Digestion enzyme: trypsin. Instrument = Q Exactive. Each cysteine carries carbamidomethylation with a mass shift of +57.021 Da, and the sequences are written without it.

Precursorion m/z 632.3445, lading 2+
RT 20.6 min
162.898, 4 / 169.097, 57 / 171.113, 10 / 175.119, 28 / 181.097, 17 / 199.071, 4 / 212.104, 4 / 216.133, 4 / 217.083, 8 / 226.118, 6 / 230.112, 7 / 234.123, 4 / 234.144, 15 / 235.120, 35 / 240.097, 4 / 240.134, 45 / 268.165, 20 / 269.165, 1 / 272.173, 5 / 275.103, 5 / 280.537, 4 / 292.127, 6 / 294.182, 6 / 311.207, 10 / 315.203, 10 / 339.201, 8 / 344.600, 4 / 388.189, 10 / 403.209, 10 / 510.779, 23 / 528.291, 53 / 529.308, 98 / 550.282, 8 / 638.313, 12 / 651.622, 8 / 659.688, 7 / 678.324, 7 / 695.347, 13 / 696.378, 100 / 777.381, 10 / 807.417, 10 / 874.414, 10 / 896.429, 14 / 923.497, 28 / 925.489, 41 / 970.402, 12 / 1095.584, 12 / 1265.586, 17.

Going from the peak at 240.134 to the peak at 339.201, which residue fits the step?
The observed gap, 99.067, agrees with the residue mass of valine (V), 99.068.

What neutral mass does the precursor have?
1262.674 Da, found by subtracting 1.00728 from the m/z and multiplying the difference by 2.

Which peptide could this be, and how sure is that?
1. APAVTQPAPHFK (confidence 99%)

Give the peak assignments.
y6: 696.378
b2: 169.097
y4: 528.291
b3: 240.134
y8: 925.489
PH internal: 235.120
PAV internal: 268.165
y10: 1095.584
y7-NH3: 807.417
AV internal: 171.113
a4: 311.207
PAPH internal: 403.209
b11-H2O++: 550.282
b4: 339.201
TQ internal: 230.112
y2: 294.182
QP internal: 226.118
TQ-H2O internal: 212.104

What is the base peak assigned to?
m/z 696.378 corresponds to y6, i.e. the last 6 residues (PAPHFK), charge 1+.

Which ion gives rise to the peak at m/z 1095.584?
m/z 1095.584 represents y10, namely the last 10 residues (AVTQPAPHFK), charge 1+.

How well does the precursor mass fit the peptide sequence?
Calculated m/z: 632.3459; error: -2.1 ppm.

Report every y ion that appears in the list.
y2, y4, y6, y8 and y10.